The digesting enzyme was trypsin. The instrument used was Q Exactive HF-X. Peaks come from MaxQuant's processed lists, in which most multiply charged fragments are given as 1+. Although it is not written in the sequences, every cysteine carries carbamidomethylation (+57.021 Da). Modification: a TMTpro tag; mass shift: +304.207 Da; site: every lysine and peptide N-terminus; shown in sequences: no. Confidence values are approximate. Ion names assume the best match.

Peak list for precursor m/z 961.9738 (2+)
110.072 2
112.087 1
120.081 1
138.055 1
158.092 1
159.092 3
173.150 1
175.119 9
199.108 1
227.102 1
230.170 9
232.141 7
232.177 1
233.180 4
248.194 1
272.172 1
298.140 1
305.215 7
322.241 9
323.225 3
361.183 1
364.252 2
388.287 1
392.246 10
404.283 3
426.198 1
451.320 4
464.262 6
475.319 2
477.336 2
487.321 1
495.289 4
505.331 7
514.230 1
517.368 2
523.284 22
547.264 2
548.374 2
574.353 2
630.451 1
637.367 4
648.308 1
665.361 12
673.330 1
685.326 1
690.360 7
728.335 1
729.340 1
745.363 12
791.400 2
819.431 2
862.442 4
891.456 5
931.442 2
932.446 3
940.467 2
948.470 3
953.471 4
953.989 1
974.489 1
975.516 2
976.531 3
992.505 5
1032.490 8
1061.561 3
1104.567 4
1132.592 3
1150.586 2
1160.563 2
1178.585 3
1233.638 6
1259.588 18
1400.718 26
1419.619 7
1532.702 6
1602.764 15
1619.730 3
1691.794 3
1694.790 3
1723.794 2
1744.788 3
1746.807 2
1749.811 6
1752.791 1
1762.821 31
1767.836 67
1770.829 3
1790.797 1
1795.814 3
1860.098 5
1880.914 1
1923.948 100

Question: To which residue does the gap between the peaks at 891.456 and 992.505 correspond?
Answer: The match is threonine (T): gap 101.049, residue mass 101.048.

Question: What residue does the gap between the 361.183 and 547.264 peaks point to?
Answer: The peaks are 186.081 apart, matching tryptophan (W) with residue mass 186.079.

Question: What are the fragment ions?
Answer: 112.087 is Imm-R-17 | 158.092 is y1-17 | 159.092 is Imm-W | 175.119 is y1 | 232.141 is y2 | 305.215 is tag ion | 361.183 is y3 | 364.252 is a1 | 392.246 is b1 | 477.336 is a2 | 487.321 is b2-18 | 505.331 is b2 | 547.264 is y4 | 637.367 is a3 | 648.308 is y5 | 665.361 is b3 | 728.335 is y6-17 | 745.363 is y6 | 891.456 is b5 | 931.442 is y7 | 974.489 is b6-18 | 992.505 is b6 | 1032.490 is y8 | 1150.586 is a7 | 1160.563 is b7-18 | 1178.585 is b7 | 1691.794 is b11

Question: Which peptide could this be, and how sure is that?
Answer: SLCPETWPTWEGR - very high, 99%